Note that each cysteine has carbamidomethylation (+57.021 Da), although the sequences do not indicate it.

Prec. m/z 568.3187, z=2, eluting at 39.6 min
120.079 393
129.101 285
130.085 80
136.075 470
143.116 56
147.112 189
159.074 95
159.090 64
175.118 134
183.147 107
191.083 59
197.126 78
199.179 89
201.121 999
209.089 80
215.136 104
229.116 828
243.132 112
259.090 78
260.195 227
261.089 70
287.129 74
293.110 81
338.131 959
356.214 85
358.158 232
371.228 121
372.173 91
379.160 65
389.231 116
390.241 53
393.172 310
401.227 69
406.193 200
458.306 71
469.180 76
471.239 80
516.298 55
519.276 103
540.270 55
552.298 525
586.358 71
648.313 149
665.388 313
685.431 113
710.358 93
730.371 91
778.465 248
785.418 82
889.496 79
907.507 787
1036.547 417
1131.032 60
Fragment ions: 129.101 is y1-H2O; 130.085 is y1-NH3; 136.075 is immonium Y; 147.112 is y1; 201.121 is a2; 215.136 is internal EL-CO; 229.116 is b2; 243.132 is internal EL; 259.090 is internal EE; 260.195 is y2; 293.110 is internal YE; 356.214 is internal ELI; 358.158 is b3; 371.228 is y3-H2O; 372.173 is internal EEL; 406.193 is internal IYE; 471.239 is b4; 519.276 is internal ELIY; 552.298 is y4; 665.388 is y5; 778.465 is y6; 889.496 is y7-H2O; 907.507 is y7; 1036.547 is y8
Putative peptide: VEELIYELK 99%
Mods: none | Formula: C53H86N10O17 | Monoisotopic mass: 1134.6172 Da | Matched intensity: 64% | Order taken from the database: Y6-E7

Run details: Proteolytic enzyme: trypsin. MS/MS on Orbitrap Exploris 480, fragmentation by HCD.